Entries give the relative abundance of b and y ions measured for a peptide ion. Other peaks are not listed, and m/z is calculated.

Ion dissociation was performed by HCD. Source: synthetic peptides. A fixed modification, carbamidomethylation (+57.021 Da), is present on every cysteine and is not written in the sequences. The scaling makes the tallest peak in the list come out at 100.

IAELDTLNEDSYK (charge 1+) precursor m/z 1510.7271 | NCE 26
<peaks>
147.113/1.0 (y1+)
310.176/3.0 (y2+)
314.171/8.0 (b3+)
397.208/12.0 (y3+)
427.255/4.0 (b4+)
512.235/24.0 (y4+)
542.282/8.0 (b5+)
641.278/27.0 (y5+)
643.330/29.0 (b6+)
755.321/84.0 (y6+)
756.414/24.0 (b7+)
868.405/34.0 (y7+)
870.457/15.0 (b8+)
969.452/100.0 (y8+)
999.499/31.0 (b9+)
1084.479/30.0 (y9+)
1114.526/44.0 (b10+)
1197.563/29.0 (y10+)
1201.558/16.0 (b11+)
1326.606/19.0 (y11+)
1364.622/9.0 (b12+)
1397.643/8.0 (y12+)
</peaks>

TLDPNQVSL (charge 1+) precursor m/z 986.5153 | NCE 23
<peaks>
446.261/2.0 (y4+)
541.262/3.0 (b5+)
657.357/48.0 (y6+)
669.320/27.0 (b6+)
768.389/100.0 (b7+)
772.384/22.0 (y7+)
855.421/18.0 (b8+)
</peaks>

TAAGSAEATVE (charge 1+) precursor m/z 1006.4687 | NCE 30
<peaks>
148.060/5.9 (y1+)
173.092/10.3 (b2+)
244.129/26.5 (b3+)
247.129/14.7 (y2+)
301.151/10.3 (b4+)
348.177/8.8 (y3+)
388.183/38.2 (b5+)
459.220/52.9 (b6+)
588.262/100.0 (b7+)
659.299/51.5 (b8+)
760.347/32.3 (b9+)
859.416/8.8 (b10+)
</peaks>